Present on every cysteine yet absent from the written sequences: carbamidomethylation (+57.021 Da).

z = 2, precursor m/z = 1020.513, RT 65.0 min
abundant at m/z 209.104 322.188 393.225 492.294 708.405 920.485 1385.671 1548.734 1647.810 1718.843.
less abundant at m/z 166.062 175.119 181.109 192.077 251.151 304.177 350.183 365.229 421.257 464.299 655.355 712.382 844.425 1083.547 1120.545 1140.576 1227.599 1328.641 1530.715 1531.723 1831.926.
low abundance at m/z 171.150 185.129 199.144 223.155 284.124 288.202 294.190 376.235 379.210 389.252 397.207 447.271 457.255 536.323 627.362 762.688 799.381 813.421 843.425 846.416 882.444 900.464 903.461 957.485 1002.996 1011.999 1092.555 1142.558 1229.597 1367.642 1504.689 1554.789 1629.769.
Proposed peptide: AHLAVYGTSGYPDATFTLR
Assignment confidence: 0.99
Also possible: n/a
Theoretical neutral mass: 2039.0112 Da
Intensity explained: 89%
Cleavages seen: 15 of 18
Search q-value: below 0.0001
Source protein: Dipeptidyl-peptidase (MXAN_0870, Q1DDZ2)
Measured neutral mass: 2039.011 Da
What each peak is: {"y1": 175.12, "a2": 181.11, "internal-LA": 185.13, "b2": 209.10, "internal-HL-CO": 223.16, "internal-HL": 251.15, "internal-PDA": 284.12, "y2": 288.20, "a3": 294.19, "b3-H2O": 304.18, "b3": 322.19, "a4": 365.23, "y3": 389.25, "b4": 393.23, "internal-HLAV": 421.26, "a5": 464.30, "b5": 492.29, "y4": 536.32, "a6": 627.36, "b6": 655.36, "y6": 708.41, "b7": 712.38, "b8": 813.42, "b9-H2O": 882.44, "b9": 900.46, "y8-NH3": 903.46, "y8": 920.49, "b10": 957.49, "p-NH3++": 1012.00, "y9": 1083.55, "a11": 1092.56, "b11": 1120.55, "y10": 1140.58, "y11": 1227.60, "y12": 1328.64, "y13": 1385.67, "y14-H2O": 1530.72, "y14-NH3": 1531.72, "y14": 1548.73, "y15": 1647.81, "y16": 1718.84, "y17": 1831.93}

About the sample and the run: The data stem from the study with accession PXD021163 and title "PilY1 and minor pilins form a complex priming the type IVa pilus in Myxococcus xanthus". The sample comes from Myxococcus xanthus DK 1622. Experimental condition: strain: DK1622 derivative. Protein cleavage by trypsin. The mass spectrometer used for acquisition was Q Exactive.